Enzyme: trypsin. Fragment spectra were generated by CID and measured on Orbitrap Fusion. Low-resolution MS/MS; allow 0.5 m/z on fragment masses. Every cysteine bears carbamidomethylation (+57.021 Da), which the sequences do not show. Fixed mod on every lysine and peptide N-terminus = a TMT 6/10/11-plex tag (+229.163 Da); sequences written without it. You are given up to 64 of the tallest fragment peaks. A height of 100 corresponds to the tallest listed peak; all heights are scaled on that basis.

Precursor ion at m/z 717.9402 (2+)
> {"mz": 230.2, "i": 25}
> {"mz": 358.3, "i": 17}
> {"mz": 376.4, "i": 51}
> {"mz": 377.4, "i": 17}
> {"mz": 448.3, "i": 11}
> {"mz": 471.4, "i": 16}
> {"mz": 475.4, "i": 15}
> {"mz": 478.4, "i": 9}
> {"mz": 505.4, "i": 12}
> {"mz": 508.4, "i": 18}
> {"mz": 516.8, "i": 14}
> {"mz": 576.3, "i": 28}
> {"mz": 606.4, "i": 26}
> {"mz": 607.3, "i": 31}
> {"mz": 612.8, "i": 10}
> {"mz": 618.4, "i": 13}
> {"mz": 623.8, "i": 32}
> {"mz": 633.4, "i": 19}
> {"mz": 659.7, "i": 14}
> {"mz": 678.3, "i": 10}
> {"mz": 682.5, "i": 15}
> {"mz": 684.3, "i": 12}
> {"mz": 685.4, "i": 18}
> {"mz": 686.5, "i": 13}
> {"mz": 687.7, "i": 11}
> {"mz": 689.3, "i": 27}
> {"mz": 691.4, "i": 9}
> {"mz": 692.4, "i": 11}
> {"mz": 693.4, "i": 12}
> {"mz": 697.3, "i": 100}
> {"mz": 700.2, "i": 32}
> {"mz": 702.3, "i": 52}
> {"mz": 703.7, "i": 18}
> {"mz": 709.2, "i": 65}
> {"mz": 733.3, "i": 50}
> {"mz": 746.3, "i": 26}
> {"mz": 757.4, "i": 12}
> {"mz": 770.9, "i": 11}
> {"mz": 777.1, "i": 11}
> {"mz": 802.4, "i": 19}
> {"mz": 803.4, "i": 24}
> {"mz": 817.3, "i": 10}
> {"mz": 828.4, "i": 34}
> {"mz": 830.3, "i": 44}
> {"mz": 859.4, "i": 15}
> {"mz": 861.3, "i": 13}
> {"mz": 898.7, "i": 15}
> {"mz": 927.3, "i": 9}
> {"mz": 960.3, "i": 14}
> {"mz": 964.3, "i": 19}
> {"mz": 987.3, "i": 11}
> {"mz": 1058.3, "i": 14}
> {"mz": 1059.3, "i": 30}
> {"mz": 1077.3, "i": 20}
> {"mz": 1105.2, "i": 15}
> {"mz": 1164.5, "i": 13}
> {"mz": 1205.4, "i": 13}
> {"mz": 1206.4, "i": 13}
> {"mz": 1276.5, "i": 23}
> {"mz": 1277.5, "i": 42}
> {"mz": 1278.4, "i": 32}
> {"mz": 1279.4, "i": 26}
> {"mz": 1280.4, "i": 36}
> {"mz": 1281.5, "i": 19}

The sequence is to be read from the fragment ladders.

Since the precursor at m/z 717.9402 has charge 2+, its neutral mass is 1433.866 Da.

Series: y; read from: C-terminus; start: water plus a proton (19.018):
y1 376.4: +357.4 = K(+229.16)
y2 505.4: +129.0 = E
y3 633.4: +128.0 = Q
y4 746.3: +112.9 = L/I
y5 859.4: +113.1 = L/I
y6 987.3: +127.9 = Q
Last y ion to whole peptide (MH+): 447.6 = a gap consistent with A + F, or A + M(+15.99), or M + S, after taking off the terminal +229.16

For the b series, read from the N-terminus and start from a proton (1.007):
b2 448.3: +447.3 = a gap consistent with A + F, or A + M(+15.99), or M + S, after taking off the terminal +229.16
b3 576.3: +128.0 = Q
b4 689.3: +113.0 = L/I
b5 802.4: +113.1 = L/I
b7 1059.3: +256.9 = a gap consistent with A + W, or C(+57.02) + P, or E + Q, or R + T
Last b -> MH+ - H2O (whole peptide): 357.6 = K(+229.16)

Together the steps give <447.3>QLLQEK, with each open stretch written as its mass. Each L may be isoleucine.

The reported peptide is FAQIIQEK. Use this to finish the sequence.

- (tmt)-FA: calculated 447.268, observed 447.3
Total: 1433.865 Da calculated, 1433.866 Da from the precursor.

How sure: high
Annotation: 358.3 y1-18, 376.4 y1, 448.3 b2, 505.4 y2, 576.3 b3, 633.4 y3, 689.3 b4, 709.2 prec-18^2, 746.3 y4, 802.4 b5, 859.4 y5, 987.3 y6, 1059.3 b7